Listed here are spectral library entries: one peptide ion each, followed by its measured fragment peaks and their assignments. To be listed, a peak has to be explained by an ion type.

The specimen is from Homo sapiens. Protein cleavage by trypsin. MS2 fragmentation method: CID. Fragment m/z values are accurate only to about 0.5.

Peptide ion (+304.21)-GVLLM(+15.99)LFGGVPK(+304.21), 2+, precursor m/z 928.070
```
1307.8 | 59 (b10)
1279.7 | 7 (a10)
1208.6 | 8 (b9)
1094.7 | 10 (b7)
919.0 | 12 (parent-H2O^2)
908.5 | 12 (y6)
834.5 | 11 (b5)
761.4 | 19 (y5)
687.5 | 8 (b4)
574.3 | 15 (b3)
549.3 | 17 (y2+i)
548.3 | 100 (y2)
```
Certainty: confident

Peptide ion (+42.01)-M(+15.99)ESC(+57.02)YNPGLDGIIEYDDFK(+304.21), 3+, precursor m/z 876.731
```
1508.6 | 22 (b13)
1396.5 | 14 (b12+i)
1395.5 | 19 (b12)
1220.5 | 36 (y18^2)
1155.5 | 14 (y17^2)
1120.5 | 23 (y6)
1112.4 | 24 (y16^2)
1110.4 | 14 (b9)
1089.4 | 13 (b18^2)
1032.0 | 61 (y15^2)
991.4 | 34 (y5)
950.5 | 39 (y14^2)
893.4 | 40 (y13^2)
843.2 | 16 (b6)
828.4 | 38 (y4)
825.2 | 13 (b6-H2O)
713.4 | 36 (y3)
598.4 | 40 (y2)
452.2 | 15 (y1+i)
451.3 | 100 (y1)
406.1 | 20 (b3)
```
Certainty: confident

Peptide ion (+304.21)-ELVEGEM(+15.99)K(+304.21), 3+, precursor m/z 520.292
```
961.5 | 24 (b6)
832.4 | 16 (b5)
776.4 | 25 (b4+i)
775.5 | 90 (b4)
647.4 | 20 (b3+i)
646.4 | 95 (b3)
599.3 | 14 (y2+i)
598.3 | 56 (y2)
481.2 | 28 (b6^2)
457.2 | 55 (y5^2)
452.3 | 18 (y1+i)
451.3 | 100 (y1)
448.2 | 27 (y5-H2O^2)
416.7 | 13 (b5^2)
392.7 | 76 (y4^2)
388.2 | 16 (b4^2)
383.7 | 23 (y4-H2O^2)
364.2 | 14 (y3^2)
299.7 | 69 (y2^2)
```
Certainty: confident

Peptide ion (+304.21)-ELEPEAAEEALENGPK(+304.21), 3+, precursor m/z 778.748
```
1373.7 | 9 (b10)
1302.7 | 9 (b9)
1173.7 | 9 (b8)
1045.6 | 8 (b7+i)
1044.6 | 21 (b7)
973.6 | 15 (b6)
944.5 | 8 (y6-NH3)
902.5 | 7 (b5)
894.0 | 97 (b14^2)
848.6 | 19 (y5)
832.5 | 9 (y5-NH3+i)
831.5 | 35 (y5-NH3)
808.4 | 18 (b12^2)
743.9 | 49 (b11^2)
720.4 | 9 (y4+i)
719.4 | 44 (y4)
703.4 | 9 (y4-NH3+i)
702.4 | 33 (y4-NH3)
687.3 | 100 (b10^2)
676.4 | 27 (b3)
651.8 | 45 (b9^2)
606.5 | 8 (y3+i)
605.4 | 60 (y3)
587.3 | 19 (b8^2 or y3-H2O)
549.4 | 17 (y2+i)
548.4 | 86 (y2)
547.5 | 9 (b2)
522.8 | 13 (b7^2)
451.3 | 14 (y1)
```
Certainty: confident

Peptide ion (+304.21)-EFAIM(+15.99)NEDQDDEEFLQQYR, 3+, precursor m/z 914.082
```
1398.7 | 13 (b9)
1342.6 | 14 (y10)
1283.5 | 45 (b18^2)
1270.6 | 17 (b8)
1202.0 | 21 (b17^2)
1156.6 | 12 (b7+i)
1155.6 | 36 (b7)
1073.9 | 28 (b15^2)
1017.4 | 43 (b14^2)
983.5 | 25 (y7)
943.8 | 30 (b13^2)
879.3 | 13 (b12^2)
855.4 | 19 (y6+i)
854.5 | 50 (y6)
766.4 | 16 (b4+i)
765.5 | 82 (b4)
708.3 | 12 (y5+i)
707.4 | 57 (y5)
652.4 | 30 (b3)
595.3 | 20 (y4+i)
594.3 | 100 (y4)
581.3 | 17 (b2)
466.3 | 43 (y3)
434.3 | 22 (b1)
338.2 | 19 (y2)
```
Certainty: confident

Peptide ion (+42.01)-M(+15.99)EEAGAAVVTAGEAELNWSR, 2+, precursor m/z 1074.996
```
1587.8 | 18 (b16)
1345.6 | 19 (b14)
1332.6 | 28 (y12)
1233.6 | 34 (y11)
1132.7 | 16 (y10)
1061.5 | 62 (y9)
1004.4 | 19 (y8)
999.5 | 18 (b10-H2O)
916.4 | 59 (b9)
876.4 | 21 (y7+i)
875.5 | 32 (y7)
818.3 | 54 (b8+i)
817.4 | 100 (b8)
805.4 | 19 (y6+i)
804.4 | 30 (y6)
719.2 | 28 (b7+i)
718.3 | 56 (b7)
676.3 | 17 (y5+i)
675.4 | 30 (y5)
648.3 | 16 (b6+i)
647.3 | 32 (b6)
562.3 | 43 (y4)
```
Certainty: confident